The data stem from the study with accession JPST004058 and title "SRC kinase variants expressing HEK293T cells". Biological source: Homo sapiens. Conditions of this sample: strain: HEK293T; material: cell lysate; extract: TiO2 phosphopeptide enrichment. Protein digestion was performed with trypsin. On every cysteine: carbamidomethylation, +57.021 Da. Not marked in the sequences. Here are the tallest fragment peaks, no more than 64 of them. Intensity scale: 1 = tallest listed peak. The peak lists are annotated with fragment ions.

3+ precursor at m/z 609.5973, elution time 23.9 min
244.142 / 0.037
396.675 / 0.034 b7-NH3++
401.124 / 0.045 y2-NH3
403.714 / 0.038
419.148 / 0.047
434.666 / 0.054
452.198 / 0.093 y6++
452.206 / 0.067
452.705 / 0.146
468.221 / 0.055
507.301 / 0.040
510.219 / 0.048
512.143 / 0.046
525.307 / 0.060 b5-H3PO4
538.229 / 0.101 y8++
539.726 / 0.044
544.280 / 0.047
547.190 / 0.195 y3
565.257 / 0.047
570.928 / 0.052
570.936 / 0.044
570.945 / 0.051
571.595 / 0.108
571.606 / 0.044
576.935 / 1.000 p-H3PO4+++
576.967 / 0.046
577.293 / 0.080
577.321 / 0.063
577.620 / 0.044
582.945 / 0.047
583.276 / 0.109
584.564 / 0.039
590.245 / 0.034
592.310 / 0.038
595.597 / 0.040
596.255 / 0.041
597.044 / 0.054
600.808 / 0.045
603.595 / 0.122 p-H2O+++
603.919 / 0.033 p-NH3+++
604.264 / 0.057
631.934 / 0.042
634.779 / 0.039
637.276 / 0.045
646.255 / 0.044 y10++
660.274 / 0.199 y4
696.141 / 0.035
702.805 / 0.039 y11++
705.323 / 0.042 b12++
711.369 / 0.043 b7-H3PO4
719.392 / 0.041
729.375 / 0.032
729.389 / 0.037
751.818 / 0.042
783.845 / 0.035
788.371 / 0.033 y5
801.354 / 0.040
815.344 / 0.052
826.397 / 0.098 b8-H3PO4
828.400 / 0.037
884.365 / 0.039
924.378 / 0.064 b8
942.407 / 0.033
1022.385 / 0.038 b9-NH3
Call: RVS[+79.9663]ISEGDDKIEY[+79.9663]R, 0.90 or RVSIS[+79.9663]EGDDKIEY[+79.9663]R, 0.10
Localization is not certain.
Precursor error: +2.8 ppm | Intensity explained: 50% | Bonds covered: 8 of 13 | Source protein: rRNA 2'-O-methyltransferase fibrillarin (FBL, P22087) | Location: 122-135 | Neutral mass: 1825.770 Da